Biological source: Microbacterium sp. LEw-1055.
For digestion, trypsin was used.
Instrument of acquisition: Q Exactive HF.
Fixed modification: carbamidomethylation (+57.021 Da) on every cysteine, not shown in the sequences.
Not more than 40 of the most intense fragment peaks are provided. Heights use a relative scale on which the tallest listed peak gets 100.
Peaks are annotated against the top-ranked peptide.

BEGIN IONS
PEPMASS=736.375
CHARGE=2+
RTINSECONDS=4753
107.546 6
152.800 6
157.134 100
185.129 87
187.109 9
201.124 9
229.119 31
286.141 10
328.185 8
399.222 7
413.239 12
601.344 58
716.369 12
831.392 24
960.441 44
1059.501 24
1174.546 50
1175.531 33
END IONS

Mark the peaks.
601.344 -> y5, 716.369 -> y6 +D, 831.392 -> y7 +D, 960.441 -> y8 +E, 1059.501 -> y9 +V, 1174.546 -> y10 +D, 185.129 -> b2 +AL, 413.239 -> b4 +ID, 157.134 -> a2, 201.124 -> ID-CO internal, 229.119 -> ID internal, 328.185 -> IDV internal

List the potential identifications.
ALIDVEDDIRANQ
Estimated probability: 99%

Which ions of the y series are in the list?
y5, y6, y7, y8, y9 and y10.